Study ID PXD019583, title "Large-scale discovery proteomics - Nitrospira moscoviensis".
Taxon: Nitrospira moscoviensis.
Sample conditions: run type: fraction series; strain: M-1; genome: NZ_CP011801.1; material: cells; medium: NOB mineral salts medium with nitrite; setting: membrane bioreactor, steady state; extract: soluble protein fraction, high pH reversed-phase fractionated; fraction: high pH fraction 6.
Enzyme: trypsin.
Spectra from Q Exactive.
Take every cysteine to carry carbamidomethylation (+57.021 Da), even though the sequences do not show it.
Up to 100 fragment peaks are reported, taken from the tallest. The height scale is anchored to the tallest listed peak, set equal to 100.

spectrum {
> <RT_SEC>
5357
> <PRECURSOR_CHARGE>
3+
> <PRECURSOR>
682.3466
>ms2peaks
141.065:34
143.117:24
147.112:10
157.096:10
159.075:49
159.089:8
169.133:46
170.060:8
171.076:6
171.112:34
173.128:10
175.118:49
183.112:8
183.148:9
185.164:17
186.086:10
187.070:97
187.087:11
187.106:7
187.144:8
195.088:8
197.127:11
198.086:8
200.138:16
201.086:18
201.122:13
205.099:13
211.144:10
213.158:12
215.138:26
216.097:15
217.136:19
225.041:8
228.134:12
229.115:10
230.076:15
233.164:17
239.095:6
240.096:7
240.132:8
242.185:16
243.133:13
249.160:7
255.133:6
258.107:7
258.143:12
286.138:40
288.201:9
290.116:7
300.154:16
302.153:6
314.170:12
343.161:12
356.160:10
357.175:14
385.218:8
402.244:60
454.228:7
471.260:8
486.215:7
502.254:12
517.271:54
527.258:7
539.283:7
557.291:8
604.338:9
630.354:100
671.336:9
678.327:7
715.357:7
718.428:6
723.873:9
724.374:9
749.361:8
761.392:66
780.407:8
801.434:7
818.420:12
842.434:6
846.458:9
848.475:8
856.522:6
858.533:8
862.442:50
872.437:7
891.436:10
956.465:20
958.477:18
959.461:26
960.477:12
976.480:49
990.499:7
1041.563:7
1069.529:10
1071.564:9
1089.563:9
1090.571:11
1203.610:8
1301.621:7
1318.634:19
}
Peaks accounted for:
175.118,y1+
288.201,y2+
402.244,y3+
517.271,y4+
630.354,y5+
761.392,y6+
862.442,y7+
976.480,y8+
1089.563,y9+
1203.610,y10+
1318.634,y11+
723.873,y12++
780.407,y13++
187.070,b2+
286.138,b3+
357.175,b4+
486.215,b5+
956.465,b9+
385.218,y3-NH3+
958.477,y8-H2O+
959.461,y8-NH3+
1071.564,y9-H2O+
1301.621,y11-NH3+
715.357,y12-NH3++
159.075,a2+
258.143,a3+
143.117,VA-CO internal
171.112,VA internal
198.086,NT-H2O internal
200.138,NI-CO internal
201.086,AE internal
201.122,EV-CO internal
215.138,EL-CO internal
216.097,NT internal
228.134,NI internal
229.115,EV internal
230.076,DN internal
242.185,LK internal
243.133,EL internal
300.154,EVA internal
314.170,AEL internal
343.161,DNI internal
724.374,y12++ 13C
1090.571,y9+ 13C
Likeliest peptide: GEVAELKDNINTMIDNLR
Reliability: 99%
Alternative assignments: none close
Modified residues: none
Elemental formula: C85H145N25O31S
Calculated mass: 2044.0259 Da
Precursor error: -3.9 ppm
Share of listed intensity explained: 66%
Protein: histidine kinase (NITMOv2_2703, A0A0K2GE31)
Observed mass: 2044.018 Da